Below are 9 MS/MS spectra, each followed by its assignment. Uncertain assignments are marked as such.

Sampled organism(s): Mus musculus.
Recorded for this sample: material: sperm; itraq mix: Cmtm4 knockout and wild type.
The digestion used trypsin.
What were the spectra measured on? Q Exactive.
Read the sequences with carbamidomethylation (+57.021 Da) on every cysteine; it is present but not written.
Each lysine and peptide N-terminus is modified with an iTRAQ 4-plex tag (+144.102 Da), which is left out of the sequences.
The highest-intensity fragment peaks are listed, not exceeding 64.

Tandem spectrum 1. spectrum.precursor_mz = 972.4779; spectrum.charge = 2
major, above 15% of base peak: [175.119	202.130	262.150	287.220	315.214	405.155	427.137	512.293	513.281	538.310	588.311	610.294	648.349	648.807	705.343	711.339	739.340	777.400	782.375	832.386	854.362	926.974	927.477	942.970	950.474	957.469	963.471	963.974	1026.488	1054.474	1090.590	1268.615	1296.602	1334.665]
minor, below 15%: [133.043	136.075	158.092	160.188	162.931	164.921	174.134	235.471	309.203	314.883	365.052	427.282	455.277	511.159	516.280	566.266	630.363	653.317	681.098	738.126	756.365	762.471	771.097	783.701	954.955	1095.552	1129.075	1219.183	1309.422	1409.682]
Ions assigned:
y1 175.119
y2 262.150
y5 648.349
y6 777.400
y9 1090.590
y11 1334.665
b1 202.130
b2 315.214
b5 610.294
b6 739.340
b7 854.362
b9 1054.474
b11 1296.602
b12 1409.682
y1-17 158.092
y3-17 405.155
b4-18 455.277
a1 174.134
a2 287.220
a6 711.339
a9 1026.488
a11 1268.615
precursor-18(2+) 963.471
precursor-17(2+) 963.974
imm C(cam) 133.043
ID: GLGTDEDSLIEIICSR with a sodium ion in place of a proton (+21.982 Da) (unlocalised) [very likely, 90%]
Protein match: Annexin A2 (Anxa2, P07356) | Observed mass: 1942.941 Da

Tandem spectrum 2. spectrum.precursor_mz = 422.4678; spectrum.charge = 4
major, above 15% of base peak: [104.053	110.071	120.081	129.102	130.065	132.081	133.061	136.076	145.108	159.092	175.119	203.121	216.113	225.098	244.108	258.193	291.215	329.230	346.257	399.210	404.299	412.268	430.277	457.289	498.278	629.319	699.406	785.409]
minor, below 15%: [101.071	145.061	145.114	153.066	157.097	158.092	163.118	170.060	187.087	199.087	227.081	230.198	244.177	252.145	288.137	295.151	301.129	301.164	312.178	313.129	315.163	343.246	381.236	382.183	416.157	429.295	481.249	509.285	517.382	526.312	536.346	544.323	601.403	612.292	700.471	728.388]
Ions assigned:
y1 175.119
y2 312.178
y3 399.210
y4 498.278
y5 629.319
y5(2+) 315.163
y6 728.388
y7 785.409
b1 258.193
b2 329.230
b3 457.289
b4 544.323
y1-17 158.092
y2-17 295.151
y3-17 382.183
y4-17 481.249
y5-17 612.292
b4-18 526.312
a1 230.198
a3 429.295
internal GV-28 129.102
internal GV 157.097
internal GW-28 216.113
internal SH 225.098
internal GW 244.108
internal GVM 288.137
internal GWG 301.129
internal N(+0.98)GWG 416.157
imm Q 101.071
imm M 104.053
imm H 110.071
imm W 159.092
whole tag 145.108
ID: LAQSN(+0.98)GWGVMVSHR [very likely, 90%]
Matched intensity: 66% | Observed mass: 1685.842 Da | Order not shown by the fragments: N5-W7

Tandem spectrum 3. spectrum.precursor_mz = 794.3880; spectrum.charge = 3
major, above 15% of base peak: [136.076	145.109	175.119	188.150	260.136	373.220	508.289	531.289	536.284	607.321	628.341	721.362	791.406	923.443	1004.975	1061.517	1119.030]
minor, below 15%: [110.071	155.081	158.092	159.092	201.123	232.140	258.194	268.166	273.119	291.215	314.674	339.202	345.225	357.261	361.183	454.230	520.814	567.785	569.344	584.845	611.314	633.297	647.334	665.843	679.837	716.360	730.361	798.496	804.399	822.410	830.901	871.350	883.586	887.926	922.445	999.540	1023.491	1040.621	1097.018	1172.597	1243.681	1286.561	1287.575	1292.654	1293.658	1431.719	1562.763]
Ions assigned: none
ID: no confident match
Observed mass: 2380.142 Da

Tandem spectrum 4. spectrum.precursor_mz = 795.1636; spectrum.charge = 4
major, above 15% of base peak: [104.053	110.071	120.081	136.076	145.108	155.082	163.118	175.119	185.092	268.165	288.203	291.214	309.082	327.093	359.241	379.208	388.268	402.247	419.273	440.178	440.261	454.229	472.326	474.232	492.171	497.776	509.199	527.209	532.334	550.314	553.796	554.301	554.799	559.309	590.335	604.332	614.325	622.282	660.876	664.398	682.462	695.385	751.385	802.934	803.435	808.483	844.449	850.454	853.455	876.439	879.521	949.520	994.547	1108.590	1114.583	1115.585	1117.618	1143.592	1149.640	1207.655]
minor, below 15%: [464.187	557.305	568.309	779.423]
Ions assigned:
y1 291.214
y2 419.273
y3 550.314
b2 532.334
b4 808.483
b5 879.521
b5(2+) 440.261
b6 994.547
b6(2+) 497.776
b7 1108.590
b7(2+) 554.799
b8 1207.655
b8(2+) 604.332
b9(2+) 660.876
y2-17 402.247
y5-18 803.435
b10-18(2+) 695.385
b13-18(2+) 802.934
b14-18(2+) 853.455
internal PGI 268.165
internal PGIAD 454.229
imm M 104.053
imm Y 136.076
whole tag 145.108
ID: KDLYAN(+0.98)NVLSGGTTMYPGIADRMQK at M+1 [likely, 65%]
Observed mass: 3176.625 Da (M+1 peak)

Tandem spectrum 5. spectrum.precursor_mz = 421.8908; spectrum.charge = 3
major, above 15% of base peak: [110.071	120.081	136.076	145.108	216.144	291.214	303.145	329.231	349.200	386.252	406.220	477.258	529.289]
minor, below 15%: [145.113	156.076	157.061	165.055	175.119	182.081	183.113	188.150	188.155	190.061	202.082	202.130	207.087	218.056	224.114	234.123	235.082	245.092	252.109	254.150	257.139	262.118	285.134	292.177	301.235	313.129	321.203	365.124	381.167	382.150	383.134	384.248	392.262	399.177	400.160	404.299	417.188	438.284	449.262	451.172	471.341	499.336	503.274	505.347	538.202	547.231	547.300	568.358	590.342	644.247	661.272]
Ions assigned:
y2 303.145
y3 417.188
b1 216.144
b2 329.231
b3 386.252
b4 499.336
y2-18 285.134
y3-18 399.177
y3-17 400.160
y4-17 547.231
y5-17 661.272
b5-18 568.358
a1 188.150
a2 301.235
a4 471.341
internal SN 202.082
internal NH-28 224.114
internal NF-28 234.123
internal NH 252.109
internal NF 262.118
imm H 110.071
imm F 120.081
whole tag 145.108
ID: ALGISNFNHF [near certain, 99%]
Matched intensity: 53% | Protein match: Aldo-keto reductase family 1 member B7 (Akr1b7, P21300) | Observed mass: 1262.651 Da | Specificity: one end was not made by the enzyme | Order not shown by the fragments: S5-F7, H9-F10

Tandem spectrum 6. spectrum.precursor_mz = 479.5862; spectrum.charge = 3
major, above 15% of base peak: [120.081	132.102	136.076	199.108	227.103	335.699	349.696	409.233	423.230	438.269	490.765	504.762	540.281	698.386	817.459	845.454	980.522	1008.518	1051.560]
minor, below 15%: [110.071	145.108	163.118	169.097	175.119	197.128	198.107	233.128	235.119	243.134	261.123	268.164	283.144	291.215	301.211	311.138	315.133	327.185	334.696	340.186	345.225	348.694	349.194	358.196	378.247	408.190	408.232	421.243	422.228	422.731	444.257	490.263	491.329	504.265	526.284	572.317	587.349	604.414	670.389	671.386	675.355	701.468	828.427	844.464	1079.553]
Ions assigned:
y1 132.102
y3 358.196
b1 301.211
b2 438.269
b3(2+) 268.164
b4 698.386
b4(2+) 349.696
b5 845.454
b5(2+) 423.230
b6 1008.518
b6(2+) 504.762
b7 1079.553
b7(2+) 540.281
y2-18 243.134
y3-18 340.186
b2-17 421.243
b5-17 828.427
a4 670.389
a5 817.459
a6 980.522
a7 1051.560
internal AP 169.097
internal PE-28 199.108
internal PE 227.103
internal PY-28 233.128
internal HP 235.119
internal PY 261.123
internal YF-28 283.144
internal YF 311.138
internal PYF 408.190
imm H 110.071
imm F 120.081
imm Y 136.076
whole tag 145.108
ID: RHPYFYAPEL [near certain, 99%]
Matched intensity: 65% | Observed mass: 1435.737 Da | Specificity: one end was not made by the enzyme | Order not shown by the fragments: P8-E9

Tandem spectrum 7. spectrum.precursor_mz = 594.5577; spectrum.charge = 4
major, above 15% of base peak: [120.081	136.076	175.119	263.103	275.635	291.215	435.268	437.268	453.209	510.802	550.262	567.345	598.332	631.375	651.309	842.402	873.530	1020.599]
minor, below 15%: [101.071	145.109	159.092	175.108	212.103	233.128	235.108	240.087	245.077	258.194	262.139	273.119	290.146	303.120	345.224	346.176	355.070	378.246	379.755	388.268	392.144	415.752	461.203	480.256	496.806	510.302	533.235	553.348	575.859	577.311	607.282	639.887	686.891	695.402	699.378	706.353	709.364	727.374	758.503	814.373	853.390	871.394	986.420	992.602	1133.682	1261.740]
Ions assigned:
y1 175.119
y2 290.146
y3 453.209
y4 550.262
y4(2+) 275.635
y5 651.309
y6 814.373
y7 871.394
y8 986.420
b1 258.194
b4 758.503
b4(2+) 379.755
b5 873.530
b5(2+) 437.268
b6 1020.599
b6(2+) 510.802
b7 1133.682
b7(2+) 567.345
b8 1261.740
b8(2+) 631.375
b9(2+) 695.402
y2-17 273.119
y4-17 533.235
y7-18 853.390
b9-17(2+) 686.891
a6 992.602
internal DF-28 235.108
internal DF 263.103
imm Q 101.071
imm F 120.081
imm Y 136.076
whole tag 145.109
ID: LIKDDFLQQN(+0.98)GYTPYDR [near certain, 99%]
Matched intensity: 68% | Protein match: V-type proton ATPase catalytic subunit A (Atp6v1a, P50516) | Observed mass: 2374.202 Da | Order not shown by the fragments: I2-D4

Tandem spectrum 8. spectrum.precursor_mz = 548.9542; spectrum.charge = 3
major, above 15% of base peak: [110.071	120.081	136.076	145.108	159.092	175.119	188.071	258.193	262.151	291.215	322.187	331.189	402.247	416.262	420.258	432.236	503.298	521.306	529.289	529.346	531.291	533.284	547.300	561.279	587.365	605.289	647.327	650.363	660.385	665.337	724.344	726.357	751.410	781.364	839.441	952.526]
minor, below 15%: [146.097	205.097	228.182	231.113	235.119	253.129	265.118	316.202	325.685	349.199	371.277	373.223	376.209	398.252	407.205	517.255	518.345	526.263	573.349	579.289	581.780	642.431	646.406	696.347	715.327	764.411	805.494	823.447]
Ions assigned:
y1 291.215
y2 420.258
y3 503.298
y4 650.363
y4(2+) 325.685
y5 751.410
y5(2+) 376.209
b1 331.189
b2 432.236
b3 561.279
b4 724.344
b5 781.364
y2-18 402.247
a3 533.284
a4 696.347
internal FT(-18.01) 231.113
imm F 120.081
imm Y 136.076
imm W 159.092
whole tag 145.108
ID: WTEYGLTFT(-18.01)EK [likely, 65%]
Observed mass: 1643.841 Da

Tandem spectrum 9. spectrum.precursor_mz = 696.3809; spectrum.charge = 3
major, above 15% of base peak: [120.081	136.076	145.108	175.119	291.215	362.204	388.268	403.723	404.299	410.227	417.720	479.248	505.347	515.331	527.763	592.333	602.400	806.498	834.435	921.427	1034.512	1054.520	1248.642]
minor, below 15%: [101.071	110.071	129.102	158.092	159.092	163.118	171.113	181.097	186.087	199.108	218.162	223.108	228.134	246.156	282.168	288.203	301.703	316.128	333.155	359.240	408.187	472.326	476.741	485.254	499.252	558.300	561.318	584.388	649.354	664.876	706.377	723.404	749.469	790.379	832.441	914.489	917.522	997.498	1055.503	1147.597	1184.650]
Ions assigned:
y1 291.215
y2 404.299
y3 505.347
y4 602.400
y4(2+) 301.703
y5 749.469
b1 282.168
b2 410.227
b3 479.248
b4 592.333
b5 649.354
b6 706.377
b7 834.435
b7(2+) 417.720
b8 997.498
b8(2+) 499.252
b9 1054.520
b9(2+) 527.763
y4-18 584.388
y7-17 917.522
internal GQ-28 158.092
internal LG 171.113
internal PT-18 181.097
internal GQ 186.087
internal PT 199.108
internal VQ 228.134
internal QGF 333.155
imm Q 101.071
imm H 110.071
imm F 120.081
imm Y 136.076
whole tag 145.108
ID: HQS(-18.01)LGGQYGVQGFPTIK [very likely, 85%]
Matched intensity: 66% | Protein match: Protein disulfide-isomerase A6 (Pdia6, Q922R8) | Observed mass: 2086.121 Da | Order not shown by the fragments: V10-G12